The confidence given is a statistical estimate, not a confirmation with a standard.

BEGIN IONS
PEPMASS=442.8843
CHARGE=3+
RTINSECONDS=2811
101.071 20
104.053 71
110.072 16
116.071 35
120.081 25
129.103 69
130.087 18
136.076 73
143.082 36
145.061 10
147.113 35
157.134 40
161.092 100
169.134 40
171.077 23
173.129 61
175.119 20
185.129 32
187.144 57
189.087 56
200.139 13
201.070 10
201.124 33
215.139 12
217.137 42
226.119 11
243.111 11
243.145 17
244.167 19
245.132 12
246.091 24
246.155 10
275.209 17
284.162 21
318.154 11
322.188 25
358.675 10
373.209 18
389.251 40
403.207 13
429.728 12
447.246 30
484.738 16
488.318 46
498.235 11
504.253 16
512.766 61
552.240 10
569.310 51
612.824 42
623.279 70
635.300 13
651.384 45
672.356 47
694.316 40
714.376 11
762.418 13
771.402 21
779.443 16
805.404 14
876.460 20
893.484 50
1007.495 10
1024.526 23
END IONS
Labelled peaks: 175.119 [y1 +R] | 635.300 [y5] | 318.154 [y5^2] | 805.404 [y7 +GL] | 403.207 [y7^2] | 484.738 [y8^2 +Y] | 246.091 [b2 +MN] | 104.053 [Imm-M] | 110.072 [Imm-H] | 136.076 [Imm-Y]
Candidate sequences:
1) MNLYGLHEGHR, probable
Modified residues: none
Error: +0.9 ppm
Share of listed intensity explained: 14%
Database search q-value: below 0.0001
Neutral mass: 1325.631 Da
Likely co-fragmented peptide: TSLMNQYVNKK [z=3] - 147.113 [y1] | 189.087 [b2] | 275.209 [y2] | 389.251 [y3] | 488.318 [y4] | 651.384 [y5] | 779.443 [y6] | 893.484 [y7] | 1024.526 [y8]

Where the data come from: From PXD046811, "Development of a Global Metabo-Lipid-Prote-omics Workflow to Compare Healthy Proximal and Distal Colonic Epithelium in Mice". Material from Mus musculus was analysed. Conditions of this sample: genotype: wild type; health: healthy. The protein sample was treated with trypsin for digestion. Instrument used: Q Exactive HF-X. Fragmentation used: HCD.